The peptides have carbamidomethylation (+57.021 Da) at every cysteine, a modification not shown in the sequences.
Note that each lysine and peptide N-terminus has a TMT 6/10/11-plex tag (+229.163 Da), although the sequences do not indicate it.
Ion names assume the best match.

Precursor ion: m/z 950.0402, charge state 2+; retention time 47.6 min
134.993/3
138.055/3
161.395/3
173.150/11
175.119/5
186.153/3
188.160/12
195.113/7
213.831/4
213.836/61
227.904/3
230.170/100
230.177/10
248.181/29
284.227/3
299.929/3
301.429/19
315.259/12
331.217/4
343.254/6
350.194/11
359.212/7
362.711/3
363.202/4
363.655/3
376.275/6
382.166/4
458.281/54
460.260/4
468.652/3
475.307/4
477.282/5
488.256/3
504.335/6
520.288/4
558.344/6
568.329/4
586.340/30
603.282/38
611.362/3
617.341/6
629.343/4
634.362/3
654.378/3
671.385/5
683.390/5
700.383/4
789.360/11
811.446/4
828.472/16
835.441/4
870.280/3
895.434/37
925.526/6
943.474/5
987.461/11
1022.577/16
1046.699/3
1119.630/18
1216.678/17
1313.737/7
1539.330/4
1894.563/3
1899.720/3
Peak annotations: 175.119: y1, 634.362: y6, 828.472: y8, 925.526: y9, 1022.577: y10, 1119.630: y11, 1216.678: y12, 1313.737: y13, 343.254: b1, 458.281: b2, 586.340: b3, 683.390: b4, 520.288: y5-NH3, 617.341: y6-NH3, 811.446: y8-NH3, 568.329: b3-H2O, 315.259: a1, 558.344: a3, 363.202: internal PPPA, 230.170: intact tag
Possible peptides:
1. IDQPPPPPPPPPPAPR (0.99)
PTMs: only the fixed ones; Elemental formula: C87[13C]4H140N21[15N]O22; Theoretical neutral mass: 1898.0617 Da; Bond coverage: 10 of 15; Source protein: Disabled homolog 2-interacting protein (Dab2ip, Q3UHC7); Protein positions: 917-932; Neutral mass: 1898.066 Da; Residues the ladder does not order: P11-P15

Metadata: Sample: Mus musculus. Recorded for this sample: run type: fraction series; material: hippocampus; time: 12 months of age; extract: RIPA-insoluble fraction (8 M urea, 2% SDS); tmt mix: wild type and N40K transgenic; fraction: 33. The protease here was trypsin. Acquired on Q Exactive HF with HCD.